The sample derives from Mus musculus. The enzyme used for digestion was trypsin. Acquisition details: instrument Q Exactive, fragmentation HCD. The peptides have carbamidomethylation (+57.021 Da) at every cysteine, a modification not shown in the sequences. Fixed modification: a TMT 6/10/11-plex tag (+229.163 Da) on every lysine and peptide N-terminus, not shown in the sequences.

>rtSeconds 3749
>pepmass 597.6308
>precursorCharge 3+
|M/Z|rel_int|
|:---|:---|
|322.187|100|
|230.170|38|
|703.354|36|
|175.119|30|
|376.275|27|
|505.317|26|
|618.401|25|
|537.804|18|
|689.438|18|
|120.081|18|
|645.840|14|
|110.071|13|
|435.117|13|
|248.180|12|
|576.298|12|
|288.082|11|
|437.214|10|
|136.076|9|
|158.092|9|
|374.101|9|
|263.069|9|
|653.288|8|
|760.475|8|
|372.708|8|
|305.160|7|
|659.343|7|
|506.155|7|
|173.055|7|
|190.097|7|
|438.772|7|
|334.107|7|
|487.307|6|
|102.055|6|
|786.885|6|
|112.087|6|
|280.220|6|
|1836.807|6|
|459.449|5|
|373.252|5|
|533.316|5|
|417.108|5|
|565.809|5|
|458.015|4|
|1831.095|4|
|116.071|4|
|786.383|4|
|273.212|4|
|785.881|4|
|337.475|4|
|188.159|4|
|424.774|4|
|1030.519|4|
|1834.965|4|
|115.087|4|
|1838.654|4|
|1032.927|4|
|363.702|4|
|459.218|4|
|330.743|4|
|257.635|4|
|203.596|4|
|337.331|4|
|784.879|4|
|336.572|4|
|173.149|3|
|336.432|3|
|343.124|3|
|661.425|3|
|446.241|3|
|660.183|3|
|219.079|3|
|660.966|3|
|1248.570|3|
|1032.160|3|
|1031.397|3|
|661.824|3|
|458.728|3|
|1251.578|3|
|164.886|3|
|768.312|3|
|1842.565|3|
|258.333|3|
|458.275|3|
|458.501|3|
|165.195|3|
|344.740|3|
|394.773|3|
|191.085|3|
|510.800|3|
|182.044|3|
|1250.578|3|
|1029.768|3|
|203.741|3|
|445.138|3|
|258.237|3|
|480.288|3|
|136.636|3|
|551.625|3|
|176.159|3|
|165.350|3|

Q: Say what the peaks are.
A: y1 +R = 175.12; y2 +F = 322.19; y3 +D = 437.21; y5 +TD = 653.29; y6 +D = 768.31; b2++ +KT = 344.74; b3++ +G = 373.25; b4++ +M = 438.77; y1-NH3 = 158.09; y2-NH3 = 305.16; precursor-CH4SO+++ = 576.30; immonium R-NH3 = 112.09; immonium F = 120.08; tag ion = 230.17

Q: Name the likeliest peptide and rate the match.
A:
1) KTGMM[Oxidation]DTDDFR - 95%

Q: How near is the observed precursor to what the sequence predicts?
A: The error is -2.2 ppm, given a calculated m/z of 597.6321.

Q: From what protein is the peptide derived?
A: F-actin cross-linking protein (Actn1, A1BN54), residues 762 to 772.

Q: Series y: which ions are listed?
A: y1, y2, y3, y5 and y6.

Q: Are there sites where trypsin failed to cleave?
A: 1: after K1.